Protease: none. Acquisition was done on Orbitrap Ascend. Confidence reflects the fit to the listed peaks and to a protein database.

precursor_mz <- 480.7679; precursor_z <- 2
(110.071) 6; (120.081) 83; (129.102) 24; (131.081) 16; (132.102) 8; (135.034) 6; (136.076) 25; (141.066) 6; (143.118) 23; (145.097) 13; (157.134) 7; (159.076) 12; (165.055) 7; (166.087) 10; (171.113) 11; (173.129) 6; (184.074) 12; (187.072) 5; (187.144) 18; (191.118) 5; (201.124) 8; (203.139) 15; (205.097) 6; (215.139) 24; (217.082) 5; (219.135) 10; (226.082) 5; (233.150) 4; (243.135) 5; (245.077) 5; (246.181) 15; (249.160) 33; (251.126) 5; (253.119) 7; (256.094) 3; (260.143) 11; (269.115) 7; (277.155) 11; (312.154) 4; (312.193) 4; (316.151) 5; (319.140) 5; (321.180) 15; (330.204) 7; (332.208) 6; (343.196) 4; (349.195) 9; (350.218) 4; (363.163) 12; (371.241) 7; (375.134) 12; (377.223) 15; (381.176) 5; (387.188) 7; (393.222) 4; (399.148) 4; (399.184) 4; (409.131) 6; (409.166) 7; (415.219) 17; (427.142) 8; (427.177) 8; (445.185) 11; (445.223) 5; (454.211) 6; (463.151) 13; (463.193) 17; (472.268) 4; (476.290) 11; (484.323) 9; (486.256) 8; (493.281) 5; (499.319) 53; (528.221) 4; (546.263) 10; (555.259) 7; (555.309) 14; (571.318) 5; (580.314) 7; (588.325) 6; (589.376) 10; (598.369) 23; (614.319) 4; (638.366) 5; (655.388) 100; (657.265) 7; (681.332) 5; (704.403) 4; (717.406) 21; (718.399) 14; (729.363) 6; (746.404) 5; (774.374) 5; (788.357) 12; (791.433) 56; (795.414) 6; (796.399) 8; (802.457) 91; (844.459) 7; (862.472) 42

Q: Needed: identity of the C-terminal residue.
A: Valine (V)

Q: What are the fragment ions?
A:
215.139 y2 +PV
371.241 y3 +R
484.323 y4 +L
598.369 y5 +N
655.388 y6 +G
802.457 y7 +F
159.076 b2 +SA
363.163 b4 +FG
638.366 y6-NH3
393.222 y7-NH3++
141.066 b2-H2O
729.363 b7-NH3
131.081 a2
319.140 int FGN
120.081 immonium F

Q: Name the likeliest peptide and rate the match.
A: SAFGNLRPV (confident)
Another precursor seems to contribute: VASDLVMKV, charge 2, m/z 481.27; its peaks: b2 171.113, y2 246.181, y3 377.223, y4 476.290, b5 486.256, y5 589.376, y6 704.403, y7 791.433, b8 844.459, y8 862.472